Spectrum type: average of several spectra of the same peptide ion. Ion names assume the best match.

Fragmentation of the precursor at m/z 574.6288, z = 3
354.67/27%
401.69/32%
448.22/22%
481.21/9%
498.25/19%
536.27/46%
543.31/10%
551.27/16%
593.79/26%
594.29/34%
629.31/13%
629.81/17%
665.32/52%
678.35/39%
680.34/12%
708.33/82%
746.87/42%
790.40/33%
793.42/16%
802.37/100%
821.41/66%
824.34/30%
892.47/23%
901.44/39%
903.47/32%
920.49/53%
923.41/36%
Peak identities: 536.27: y5; 665.32: y6; 802.37: y7; 401.69: y7(2+); 901.44: y8; 678.35: y13(2+); 746.87: y14(2+); 498.25: y14(3+); 481.21: b6; 594.29: b7; 708.33: b8; 354.67: b8(2+); 821.41: b9; 920.49: b10; 593.79: b12(2+); 629.31: b13(2+); 448.22: y4-NH3; 680.34: a8; 793.42: a9; 629.81: b13(2+) M+1
Match: AASHGGLNLVHEAFNGK
Reliability: 0.99
Other possibilities: none in contention
Modified residues: none | Calculated mass: 1720.8645 Da | Residues whose order the peaks leave open: A1-S3, F14-K17

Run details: The sample material stems from Zea mays. Ion dissociation was performed by CID.